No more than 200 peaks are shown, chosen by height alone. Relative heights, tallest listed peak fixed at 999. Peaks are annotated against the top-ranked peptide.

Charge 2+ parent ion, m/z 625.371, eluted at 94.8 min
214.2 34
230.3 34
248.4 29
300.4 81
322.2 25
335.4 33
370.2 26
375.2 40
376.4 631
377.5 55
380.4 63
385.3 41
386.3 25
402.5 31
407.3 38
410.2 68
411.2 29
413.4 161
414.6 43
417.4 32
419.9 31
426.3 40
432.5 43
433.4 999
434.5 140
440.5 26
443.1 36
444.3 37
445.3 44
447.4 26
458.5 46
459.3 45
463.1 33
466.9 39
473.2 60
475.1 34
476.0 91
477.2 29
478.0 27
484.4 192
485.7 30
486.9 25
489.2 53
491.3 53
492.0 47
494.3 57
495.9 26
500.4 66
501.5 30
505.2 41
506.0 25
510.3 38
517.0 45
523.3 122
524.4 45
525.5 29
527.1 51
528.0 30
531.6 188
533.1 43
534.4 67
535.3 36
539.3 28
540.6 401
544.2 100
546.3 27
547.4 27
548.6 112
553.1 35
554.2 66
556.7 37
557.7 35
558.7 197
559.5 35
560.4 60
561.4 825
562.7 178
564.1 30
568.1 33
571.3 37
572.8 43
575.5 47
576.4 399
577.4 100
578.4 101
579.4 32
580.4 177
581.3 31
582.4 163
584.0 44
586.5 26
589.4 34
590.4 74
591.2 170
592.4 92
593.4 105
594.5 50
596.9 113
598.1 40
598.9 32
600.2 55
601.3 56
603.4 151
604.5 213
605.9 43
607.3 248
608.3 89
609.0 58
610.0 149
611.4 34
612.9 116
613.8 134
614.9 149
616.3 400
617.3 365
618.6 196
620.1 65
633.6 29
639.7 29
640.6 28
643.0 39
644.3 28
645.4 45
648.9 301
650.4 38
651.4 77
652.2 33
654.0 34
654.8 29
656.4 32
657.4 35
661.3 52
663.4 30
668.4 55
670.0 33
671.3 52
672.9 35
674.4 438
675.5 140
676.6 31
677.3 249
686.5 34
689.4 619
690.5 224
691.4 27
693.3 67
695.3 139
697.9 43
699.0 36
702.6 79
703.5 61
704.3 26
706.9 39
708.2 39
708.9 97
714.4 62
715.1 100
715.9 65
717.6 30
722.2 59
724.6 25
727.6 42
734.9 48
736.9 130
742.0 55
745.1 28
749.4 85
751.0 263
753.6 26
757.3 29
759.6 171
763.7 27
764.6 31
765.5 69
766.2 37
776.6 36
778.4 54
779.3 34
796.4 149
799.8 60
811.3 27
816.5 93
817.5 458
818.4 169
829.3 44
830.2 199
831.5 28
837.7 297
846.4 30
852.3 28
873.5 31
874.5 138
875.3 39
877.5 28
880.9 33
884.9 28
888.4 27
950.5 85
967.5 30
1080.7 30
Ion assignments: b3 = 300.4, y1 = 376.4, y1 13C = 377.5, b4 = 413.4, b4 13C = 414.6, y2 = 433.4, y2 13C = 434.5, y6++ = 476.0, y7++ = 540.6, y3 = 561.4, b5 = 576.4, b5 13C = 577.4, parent-H2O++ = 616.3, y4 = 674.4, y4 13C = 675.5, b6 = 689.4, b6 13C = 690.5, b7 = 817.5, b7 13C = 818.4, y5 = 837.7, b8 = 874.5, b8 13C = 875.3, y6 = 950.5
Putative peptide: AVELYIQGK[+229.1629] [99%]
Modifications: a TMT 6/10/11-plex tag on K9; Monoisotopic mass: 1248.7281 Da; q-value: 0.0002; Source protein: Voltage-dependent calcium channel subunit alpha-2/delta-1 (Cacna2d1, O08532); Protein's organism: Mus musculus; Order not shown by the fragments: A1-V2

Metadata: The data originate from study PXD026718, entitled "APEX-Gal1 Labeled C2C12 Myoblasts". Organism(s): Mus musculus. Experimental condition: strain: C2C12; material: myoblast cells; treatment: APEX-galectin-1 proximity labeling; extract: streptavidin enrichment of biotinylated proteins. enzyme=trypsin. Peptides were fragmented with CID and the spectra were recorded on Orbitrap Fusion. Fragments were measured at unit resolution, so match them within 0.5 m/z.